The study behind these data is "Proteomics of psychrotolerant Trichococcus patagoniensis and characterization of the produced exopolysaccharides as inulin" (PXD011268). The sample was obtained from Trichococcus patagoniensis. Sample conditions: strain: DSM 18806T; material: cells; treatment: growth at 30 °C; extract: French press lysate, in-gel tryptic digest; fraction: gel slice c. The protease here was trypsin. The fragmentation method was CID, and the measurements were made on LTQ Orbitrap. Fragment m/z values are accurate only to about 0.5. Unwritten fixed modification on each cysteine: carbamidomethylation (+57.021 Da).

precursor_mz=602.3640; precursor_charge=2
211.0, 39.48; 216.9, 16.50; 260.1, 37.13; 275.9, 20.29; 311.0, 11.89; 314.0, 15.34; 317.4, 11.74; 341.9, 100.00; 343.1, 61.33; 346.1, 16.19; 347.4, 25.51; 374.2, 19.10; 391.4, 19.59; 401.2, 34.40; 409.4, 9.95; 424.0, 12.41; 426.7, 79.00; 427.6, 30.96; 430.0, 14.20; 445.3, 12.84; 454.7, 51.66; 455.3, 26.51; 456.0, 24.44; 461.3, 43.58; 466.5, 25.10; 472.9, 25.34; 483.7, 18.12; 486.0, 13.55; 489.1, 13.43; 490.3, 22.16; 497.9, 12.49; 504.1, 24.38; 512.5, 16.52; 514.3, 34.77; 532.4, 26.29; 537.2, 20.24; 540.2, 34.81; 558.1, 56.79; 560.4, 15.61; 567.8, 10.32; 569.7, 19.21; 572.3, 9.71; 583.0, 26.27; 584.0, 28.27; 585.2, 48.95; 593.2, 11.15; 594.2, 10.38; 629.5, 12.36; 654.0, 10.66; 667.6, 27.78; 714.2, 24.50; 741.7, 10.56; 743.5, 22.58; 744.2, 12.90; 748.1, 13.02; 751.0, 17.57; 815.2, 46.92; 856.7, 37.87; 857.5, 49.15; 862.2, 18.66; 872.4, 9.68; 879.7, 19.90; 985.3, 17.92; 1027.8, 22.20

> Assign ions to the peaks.
260.1 y(2)+, 275.9 b(3)+, 490.3 b(5)+, 504.1 y(4)+, 585.2 b(6)-H2O+, 593.2 parent-H2O++, 714.2 y(6)+, 815.2 y(7)+, 985.3 y(9)+

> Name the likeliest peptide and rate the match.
{"AFGLTIPLMLK": "near certain, 99%"}

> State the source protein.
Tyrosine--tRNA ligase (tyrS, A0A2T5IPC6), residues 215 to 225.

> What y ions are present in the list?
y2, y4, y6, y7 and y9.

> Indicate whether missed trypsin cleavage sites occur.
No.

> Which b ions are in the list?
b3 and b5.